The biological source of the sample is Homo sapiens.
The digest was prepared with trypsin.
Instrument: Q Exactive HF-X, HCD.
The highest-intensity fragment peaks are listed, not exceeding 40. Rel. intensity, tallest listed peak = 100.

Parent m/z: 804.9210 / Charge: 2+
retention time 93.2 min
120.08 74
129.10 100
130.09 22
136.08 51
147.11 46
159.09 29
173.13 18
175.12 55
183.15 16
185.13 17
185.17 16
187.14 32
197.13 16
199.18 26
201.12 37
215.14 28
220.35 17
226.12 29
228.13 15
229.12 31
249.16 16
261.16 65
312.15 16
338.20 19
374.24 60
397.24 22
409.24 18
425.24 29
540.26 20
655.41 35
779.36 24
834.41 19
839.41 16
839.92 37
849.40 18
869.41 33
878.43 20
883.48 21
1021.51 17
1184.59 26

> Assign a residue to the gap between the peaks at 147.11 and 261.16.
Here the gap is 114.05, a match for asparagine (N) with its residue mass of 114.04.

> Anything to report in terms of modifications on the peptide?
Yes (cyclisation to pyroglutamate on the N-terminus).

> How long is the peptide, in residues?
Number of residues: 14.

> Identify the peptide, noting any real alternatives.
[-17.0265]-QSLIDWNNPAIINK
Match confidence: 0.99

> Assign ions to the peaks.
129.10: y(1)-H2O+
261.16: y(2)+
374.24: y(3)+
147.11: y(1)+
655.41: y(6)+
425.24: b(4)+
159.09: imm. W
1184.59: y(10)+
130.09: y(1)-NH3+
397.24: a(4)+
540.26: b(5)+
312.15: b(3)+

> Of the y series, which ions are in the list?
y1, y2, y3, y6 and y10.

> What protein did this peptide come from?
Proteasome adapter and scaffold protein ECM29 (ECPAS, Q5VYK3), residues 288 to 301.